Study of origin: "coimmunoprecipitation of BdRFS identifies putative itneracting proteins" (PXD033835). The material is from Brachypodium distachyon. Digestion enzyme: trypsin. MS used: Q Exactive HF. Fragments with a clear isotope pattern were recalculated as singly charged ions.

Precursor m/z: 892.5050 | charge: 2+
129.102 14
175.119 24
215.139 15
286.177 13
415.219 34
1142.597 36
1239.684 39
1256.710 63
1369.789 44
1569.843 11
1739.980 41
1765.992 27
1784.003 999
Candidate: TLAELPAGSVVGSASLRR
Posterior probability: 90%
Error: +0.1 ppm | Share of listed intensity explained: 91% | Cleavages seen: 5 of 17 | Protein's organism: Brachypodium distachyon | Neutral mass: 1782.995 Da
Matched peaks: y1 (175.12), b2 (215.14), b3 (286.18), b4 (415.22), y13-NH3 (1239.68), y13 (1256.71), y14 (1369.79), precursor (1784.00)